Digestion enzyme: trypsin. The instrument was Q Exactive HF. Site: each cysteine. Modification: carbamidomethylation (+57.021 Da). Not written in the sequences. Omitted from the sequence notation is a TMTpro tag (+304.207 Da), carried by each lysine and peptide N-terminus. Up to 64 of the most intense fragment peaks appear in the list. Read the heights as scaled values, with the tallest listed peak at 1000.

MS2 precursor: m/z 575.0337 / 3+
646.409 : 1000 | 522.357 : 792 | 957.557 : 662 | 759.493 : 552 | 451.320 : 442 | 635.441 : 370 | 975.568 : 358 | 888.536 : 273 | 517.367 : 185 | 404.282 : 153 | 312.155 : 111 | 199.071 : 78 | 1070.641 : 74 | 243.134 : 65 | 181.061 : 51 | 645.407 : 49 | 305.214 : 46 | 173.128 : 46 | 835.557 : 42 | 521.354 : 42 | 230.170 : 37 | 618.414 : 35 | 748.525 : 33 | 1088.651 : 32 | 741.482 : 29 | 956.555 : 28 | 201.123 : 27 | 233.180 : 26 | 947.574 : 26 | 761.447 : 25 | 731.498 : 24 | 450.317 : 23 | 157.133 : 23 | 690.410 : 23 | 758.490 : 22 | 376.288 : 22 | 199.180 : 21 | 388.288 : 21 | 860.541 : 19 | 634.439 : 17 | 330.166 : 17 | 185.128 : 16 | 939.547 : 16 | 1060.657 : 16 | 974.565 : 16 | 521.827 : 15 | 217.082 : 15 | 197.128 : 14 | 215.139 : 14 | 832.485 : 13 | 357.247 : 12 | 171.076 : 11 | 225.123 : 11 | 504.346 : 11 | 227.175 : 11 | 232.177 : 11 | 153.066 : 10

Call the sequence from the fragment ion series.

Neutral mass 1722.079 Da (precursor m/z 575.0337, 3+).

y-ion series, C-terminus onward, starting at 19.018 (water plus a proton):
y1 451.320: +432.302 = K(+304.21)
y2 522.357: +71.037 = A
y3 635.441: +113.084 = L/I
y4 748.525: +113.084 = L/I
y5 835.557: +87.032 = S
From: last y ion; to: whole peptide (MH+); difference: 887.53 = a stretch of undetermined residues

b-ion series, N-terminus onward, starting at 1.007 (a proton):
b1 404.282: +403.275 = V with the terminal +304.21
b2 517.367: +113.085 = L/I
b3 646.409: +129.042 = E
b4 759.493: +113.084 = L/I
b5 888.536: +129.043 = E
b6 975.568: +87.032 = S
b7 1088.651: +113.083 = L/I
MH+ less water exceeds the last b ion by 616.42, corresponding to a stretch of undetermined residues

The assignment is VLELESLLAK, and calculation gives its mass as 1722.079 Da. The mass differences alone cannot distinguish L from I.

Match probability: 99%
Assignments:
* 157.133 = internal LA-CO
* 173.128 = internal SL-CO
* 185.128 = internal LA
* 199.071 = internal ES-H2O
* 199.180 = internal LL-CO
* 201.123 = internal SL
* 215.139 = internal LE-CO
* 217.082 = internal ES
* 225.123 = internal LE-H2O
* 227.175 = internal LL
* 243.134 = internal LE
* 305.214 = intact tag
* 312.155 = internal LES-H2O
* 330.166 = internal LES
* 376.288 = a1
* 404.282 = b1
* 451.320 = y1
* 504.346 = y2-H2O
* 517.367 = b2
* 522.357 = y2
* 618.414 = a3
* 635.441 = y3
* 646.409 = b3
* 731.498 = y4-NH3
* 741.482 = b4-H2O
* 748.525 = y4
* 759.493 = b4
* 835.557 = y5
* 860.541 = a5
* 888.536 = b5
* 947.574 = y6-NH3
* 957.557 = b6-H2O
* 975.568 = b6
* 1060.657 = y7-NH3
* 1070.641 = b7-H2O
* 1088.651 = b7